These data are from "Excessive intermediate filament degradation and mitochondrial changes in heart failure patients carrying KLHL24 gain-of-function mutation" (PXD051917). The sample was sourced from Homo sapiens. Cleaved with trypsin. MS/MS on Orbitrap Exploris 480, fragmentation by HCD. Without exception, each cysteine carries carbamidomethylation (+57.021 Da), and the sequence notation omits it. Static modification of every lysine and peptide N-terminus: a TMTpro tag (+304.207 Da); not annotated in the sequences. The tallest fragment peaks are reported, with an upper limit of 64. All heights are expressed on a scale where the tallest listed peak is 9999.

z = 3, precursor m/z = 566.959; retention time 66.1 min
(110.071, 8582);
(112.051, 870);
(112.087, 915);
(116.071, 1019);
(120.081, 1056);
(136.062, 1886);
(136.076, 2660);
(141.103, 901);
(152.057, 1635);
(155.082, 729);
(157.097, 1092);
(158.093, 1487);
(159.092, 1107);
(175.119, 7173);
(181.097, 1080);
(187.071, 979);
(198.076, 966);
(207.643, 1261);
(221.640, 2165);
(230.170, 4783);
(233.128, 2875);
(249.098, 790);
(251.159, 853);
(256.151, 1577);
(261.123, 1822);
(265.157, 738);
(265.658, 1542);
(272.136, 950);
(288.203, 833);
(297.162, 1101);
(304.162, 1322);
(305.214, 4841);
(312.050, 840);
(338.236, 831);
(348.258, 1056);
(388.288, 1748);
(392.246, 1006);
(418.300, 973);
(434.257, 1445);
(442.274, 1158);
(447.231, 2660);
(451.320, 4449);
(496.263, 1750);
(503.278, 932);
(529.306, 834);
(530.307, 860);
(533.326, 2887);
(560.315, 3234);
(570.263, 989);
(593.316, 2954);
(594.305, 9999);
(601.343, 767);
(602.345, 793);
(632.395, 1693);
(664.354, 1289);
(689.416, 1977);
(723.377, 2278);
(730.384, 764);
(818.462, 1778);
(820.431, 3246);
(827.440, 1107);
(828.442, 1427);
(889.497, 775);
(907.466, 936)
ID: SSDPTSPYISANR - 0.99
Modified residues: only the fixed ones | Elemental formula: C66[13C]7H116N18[15N]2O26 | Intensity explained: 34% | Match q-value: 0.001 | Source protein: Isoform 6 of Protein phosphatase 1 regulatory subunit 12B (PPP1R12B, O60237-6) | Position in protein: 562-574 | Organism: Homo sapiens | Neutral mass: 1697.855 Da
Labelled peaks: b3+ 594.305 | y1+ 175.119 | whole tag 305.214 | y7+ 820.431 | y5+ 560.315 | imm Y 136.076 | y4+ 447.231 | y6+ 723.377 | y1-NH3+ 158.093 | b1+ 392.246 | y2-NH3+ 272.136 | y8+ 907.466 | imm R-NH3 112.087